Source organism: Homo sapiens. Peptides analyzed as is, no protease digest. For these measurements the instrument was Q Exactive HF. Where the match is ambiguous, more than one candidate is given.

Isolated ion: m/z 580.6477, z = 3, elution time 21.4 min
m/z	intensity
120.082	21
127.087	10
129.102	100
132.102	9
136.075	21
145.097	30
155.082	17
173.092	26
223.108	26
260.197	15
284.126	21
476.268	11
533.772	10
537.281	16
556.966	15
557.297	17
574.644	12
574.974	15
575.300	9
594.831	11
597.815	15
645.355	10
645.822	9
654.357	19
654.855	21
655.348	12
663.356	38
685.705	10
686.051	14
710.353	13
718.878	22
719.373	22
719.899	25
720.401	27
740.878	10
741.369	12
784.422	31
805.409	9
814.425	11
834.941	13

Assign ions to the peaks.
[(132.102, "y1"), (145.097, "a2"), (155.082, "b2-H2O"), (173.092, "b2"), (260.197, "y2"), (284.126, "b3-H2O"), (476.268, "y4"), (556.966, "y14^3+"), (557.297, "y14^3+ isotope"), (574.644, "p-H2O^3+"), (574.974, "p-NH3^3+"), (594.831, "y10^2+"), (654.357, "y11-H2O^2+"), (654.855, "y11-NH3^2+"), (663.356, "y11^2+"), (719.899, "y12^2+"), (720.401, "y12^2+ isotope"), (740.878, "b13^2+"), (784.422, "y13^2+"), (834.941, "y14^2+")]

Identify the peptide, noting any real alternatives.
{"ATELHERLAKDSEKL": "99%"}